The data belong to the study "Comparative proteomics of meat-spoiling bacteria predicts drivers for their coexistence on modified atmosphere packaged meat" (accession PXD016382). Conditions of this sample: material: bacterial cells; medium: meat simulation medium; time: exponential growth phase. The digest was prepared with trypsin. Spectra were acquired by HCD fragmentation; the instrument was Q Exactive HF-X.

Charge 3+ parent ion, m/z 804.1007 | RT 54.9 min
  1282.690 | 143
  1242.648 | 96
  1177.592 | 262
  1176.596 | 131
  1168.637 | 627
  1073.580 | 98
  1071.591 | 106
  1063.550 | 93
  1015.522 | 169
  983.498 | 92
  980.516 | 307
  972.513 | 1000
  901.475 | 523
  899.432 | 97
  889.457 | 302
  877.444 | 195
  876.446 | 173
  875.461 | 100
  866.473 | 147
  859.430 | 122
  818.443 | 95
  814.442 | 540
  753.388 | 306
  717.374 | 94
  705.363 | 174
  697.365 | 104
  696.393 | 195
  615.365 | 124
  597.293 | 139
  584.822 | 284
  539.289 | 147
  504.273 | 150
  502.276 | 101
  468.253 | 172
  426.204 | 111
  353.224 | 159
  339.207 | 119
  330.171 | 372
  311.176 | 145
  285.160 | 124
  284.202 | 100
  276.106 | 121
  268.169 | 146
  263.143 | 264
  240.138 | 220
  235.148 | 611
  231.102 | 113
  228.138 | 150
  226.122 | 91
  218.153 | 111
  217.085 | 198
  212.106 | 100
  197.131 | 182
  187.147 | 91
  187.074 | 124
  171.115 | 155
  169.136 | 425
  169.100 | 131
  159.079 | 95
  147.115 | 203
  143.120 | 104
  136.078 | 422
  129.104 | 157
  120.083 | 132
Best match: VYPAAIDEVGINPVASPNVDIEK (0.90)
Modifications: none
Formula: C108H172N26O36
Theoretical neutral mass: 2409.2428 Da
Cleavages seen: 12 of 22
From protein: Trigger factor (tig, A0A1D2L5E3)
Protein's organism: Brochothrix thermosphacta
Observed mass: 2409.280 Da
Stretches of unproven order: V1-Y2, P3-A5, I6-E8, V9-G10, P17-V19, D20-E22
Assigned peaks: 147.115 (y1); 504.273 (y4); 814.442 (y7); 901.475 (y8); 972.513 (y9); 1071.591 (y10); 1168.637 (y11); 584.822 (y11^2); 1282.690 (y12); 263.143 (b2); 502.276 (b5); 859.430 (b8); 1015.522 (b10); 1242.648 (b12); 129.104 (y1-H2O); 889.457 (y17-H2O^2); 235.148 (a2); 143.120 (internal-GI-CO); 159.079 (internal-AS); 169.100 (internal-PA); 169.136 (internal-PV-CO); 171.115 (internal-GI); 197.131 (internal-PV); 212.106 (internal-NP); 228.138 (internal-IN); 240.138 (internal-PAA); 268.169 (internal-PVA); 285.160 (internal-GIN); 311.176 (internal-NPV); 353.224 (internal-PAAI); 426.204 (internal-PNVD); 468.253 (internal-PAAID); 539.289 (internal-PNVDI); 597.293 (internal-PAAIDE); 136.078 (Y immonium)